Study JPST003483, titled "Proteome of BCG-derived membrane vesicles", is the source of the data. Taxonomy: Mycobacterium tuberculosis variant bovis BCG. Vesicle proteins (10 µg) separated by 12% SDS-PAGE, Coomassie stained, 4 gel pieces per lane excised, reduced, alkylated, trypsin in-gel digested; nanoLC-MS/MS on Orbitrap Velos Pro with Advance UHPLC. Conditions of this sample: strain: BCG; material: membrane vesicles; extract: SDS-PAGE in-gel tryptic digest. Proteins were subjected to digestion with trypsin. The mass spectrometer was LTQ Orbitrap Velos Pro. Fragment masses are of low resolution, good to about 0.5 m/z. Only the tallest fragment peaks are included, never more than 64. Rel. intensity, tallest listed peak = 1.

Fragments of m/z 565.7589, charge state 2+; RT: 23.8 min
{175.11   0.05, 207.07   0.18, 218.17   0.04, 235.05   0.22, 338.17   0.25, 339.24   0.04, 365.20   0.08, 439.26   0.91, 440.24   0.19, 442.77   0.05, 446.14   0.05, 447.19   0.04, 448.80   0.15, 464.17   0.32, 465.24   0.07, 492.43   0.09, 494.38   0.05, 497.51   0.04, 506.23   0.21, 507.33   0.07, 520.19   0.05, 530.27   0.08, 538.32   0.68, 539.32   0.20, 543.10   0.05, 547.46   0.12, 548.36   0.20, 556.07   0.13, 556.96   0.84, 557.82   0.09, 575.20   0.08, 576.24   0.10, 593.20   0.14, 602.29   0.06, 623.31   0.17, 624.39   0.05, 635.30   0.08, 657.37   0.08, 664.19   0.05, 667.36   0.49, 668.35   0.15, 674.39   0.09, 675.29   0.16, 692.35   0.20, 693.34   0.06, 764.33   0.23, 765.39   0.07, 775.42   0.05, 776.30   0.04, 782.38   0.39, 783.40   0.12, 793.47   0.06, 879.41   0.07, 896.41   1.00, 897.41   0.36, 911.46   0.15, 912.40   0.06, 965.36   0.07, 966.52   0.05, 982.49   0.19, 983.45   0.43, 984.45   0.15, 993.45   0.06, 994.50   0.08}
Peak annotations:
175.11 y1
338.17 y2
439.26 y3
538.32 y4
667.36 y5
782.38 y6
896.41 y7
448.80 y7(2+)
983.45 y8
492.43 y8(2+)
235.05 b2
464.17 b4
593.20 b5
692.35 b6
793.47 b7
764.33 y6-18
879.41 y7-17
965.36 y8-18
446.14 b4-18
575.20 b5-18
576.24 b5-17
675.29 b6-17
775.42 b7-18
207.07 a2
556.96 p-18(2+)
440.24 y3+i
465.24 b4+i
539.32 y4+i
668.35 y5+i
693.34 b6+i
783.40 y6+i
897.41 y7+i
984.45 y8+i
Assignment: FSNDEVTYR, 0.99
Molecular formula: C49H71N13O18; Calculated mass: 1129.5040 Da; Mass error: -0.7 ppm; Matched intensity: 76%; Source protein: Serine/threonine-protein kinase PknH (pknH, P9WI71); Position in protein: 187-195; Organism: Mycobacterium tuberculosis; Neutral mass: 1129.503 Da; Residues whose order the peaks leave open: none